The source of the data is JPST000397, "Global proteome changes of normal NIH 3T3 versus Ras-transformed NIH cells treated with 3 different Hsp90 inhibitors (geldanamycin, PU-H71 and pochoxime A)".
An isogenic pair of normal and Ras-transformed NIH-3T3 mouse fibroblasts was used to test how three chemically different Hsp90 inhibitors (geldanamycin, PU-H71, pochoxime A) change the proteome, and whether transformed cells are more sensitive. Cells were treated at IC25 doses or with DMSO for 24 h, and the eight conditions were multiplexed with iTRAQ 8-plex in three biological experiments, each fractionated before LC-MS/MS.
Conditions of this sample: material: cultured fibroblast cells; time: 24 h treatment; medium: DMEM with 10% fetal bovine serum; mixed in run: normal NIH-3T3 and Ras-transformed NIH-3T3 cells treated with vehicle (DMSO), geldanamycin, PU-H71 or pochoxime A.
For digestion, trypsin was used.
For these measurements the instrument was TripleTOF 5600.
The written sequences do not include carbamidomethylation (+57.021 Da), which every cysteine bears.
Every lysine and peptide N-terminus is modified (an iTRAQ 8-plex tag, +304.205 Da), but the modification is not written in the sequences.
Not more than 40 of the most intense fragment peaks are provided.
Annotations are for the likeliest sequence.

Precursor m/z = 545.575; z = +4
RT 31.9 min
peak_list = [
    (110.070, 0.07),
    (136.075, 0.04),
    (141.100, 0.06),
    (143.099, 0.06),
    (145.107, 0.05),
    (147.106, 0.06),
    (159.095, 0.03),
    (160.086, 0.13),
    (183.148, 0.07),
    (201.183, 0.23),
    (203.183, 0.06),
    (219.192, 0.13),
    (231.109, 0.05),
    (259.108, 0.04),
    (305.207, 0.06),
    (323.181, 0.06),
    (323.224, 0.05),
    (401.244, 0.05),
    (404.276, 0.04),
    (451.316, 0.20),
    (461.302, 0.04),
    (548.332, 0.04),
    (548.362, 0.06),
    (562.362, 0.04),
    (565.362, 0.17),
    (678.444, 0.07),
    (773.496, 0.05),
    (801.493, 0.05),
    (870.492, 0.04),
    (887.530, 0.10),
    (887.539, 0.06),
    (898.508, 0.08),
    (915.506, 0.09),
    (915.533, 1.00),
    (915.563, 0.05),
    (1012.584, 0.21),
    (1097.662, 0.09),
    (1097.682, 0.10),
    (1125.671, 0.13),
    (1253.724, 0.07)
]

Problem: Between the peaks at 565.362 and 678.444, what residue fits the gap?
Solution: The interval measures 113.082 and matches leucine or isoleucine (L/I), residue mass 113.084.

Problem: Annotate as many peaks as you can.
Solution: 451.316 y1 +K, 565.362 y2 +N, 678.444 y3 +L, 887.530 y13 2+, 562.362 b2 +TR, 801.493 b5 +PAA, 401.244 b5 2+, 915.533 b6 +N, 1012.584 b7 +P, 1125.671 b8 +I, 1253.724 b9 +Q, 548.332 y2-NH3, 898.508 b6-NH3, 773.496 a5, 887.539 a6

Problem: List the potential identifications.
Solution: TRPAANPIQFTLNK
Posterior probability: 99%
Could also be: none

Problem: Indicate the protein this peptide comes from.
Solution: Ribonucleoside-diphosphate reductase large subunit (Rrm1, P07742), residues 741 to 754.

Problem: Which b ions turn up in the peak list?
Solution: b2, b5, b6, b7, b8 and b9.